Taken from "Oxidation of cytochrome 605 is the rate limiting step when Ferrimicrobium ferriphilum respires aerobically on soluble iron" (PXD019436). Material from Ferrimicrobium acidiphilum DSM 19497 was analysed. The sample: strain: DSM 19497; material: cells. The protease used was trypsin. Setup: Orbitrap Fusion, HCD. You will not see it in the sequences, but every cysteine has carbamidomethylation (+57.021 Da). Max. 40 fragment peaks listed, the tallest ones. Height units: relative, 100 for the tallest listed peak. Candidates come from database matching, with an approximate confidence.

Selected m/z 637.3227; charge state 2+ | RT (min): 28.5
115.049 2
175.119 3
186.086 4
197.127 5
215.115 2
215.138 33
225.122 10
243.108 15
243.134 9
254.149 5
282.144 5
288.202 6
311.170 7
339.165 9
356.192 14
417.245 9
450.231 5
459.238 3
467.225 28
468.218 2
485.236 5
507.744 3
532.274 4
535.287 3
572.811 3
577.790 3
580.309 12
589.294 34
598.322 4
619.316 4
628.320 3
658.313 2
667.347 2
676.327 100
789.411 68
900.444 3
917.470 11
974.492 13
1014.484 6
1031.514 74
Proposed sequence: ELGGQLSGDELR
Match confidence: almost certain
Modified residues: none; Elemental formula: C52H88N16O21; Theoretical neutral mass: 1272.6310 Da; Mass error: -0.1 ppm; Bonds covered: 10 of 11; Species: Ferrimicrobium acidiphilum; Measured neutral mass: 1272.631 Da; Termini: one end was not made by the enzyme; Residues whose order the peaks leave open: E1-L2
Peaks accounted for: 175.119 is y1; 288.202 is y2; 417.245 is y3; 532.274 is y4; 589.294 is y5; 676.327 is y6; 789.411 is y7; 917.470 is y8; 459.238 is y8^2+; 974.492 is y9; 1031.514 is y10; 243.134 is b2; 485.236 is b5; 598.322 is b6; 658.313 is y6-18; 900.444 is y8-17; 450.231 is y8-18^2+; 1014.484 is y10-17; 507.744 is y10-17^2+; 225.122 is b2-18; 282.144 is b3-18; 339.165 is b4-18; 467.225 is b5-18; 580.309 is b6-18; 667.347 is b7-18; 215.138 is a2; 628.320 is p-18^2+; 115.049 is internal-GG; 186.086 is internal-GQ; 243.108 is internal-GGQ; 356.192 is internal-LGGQ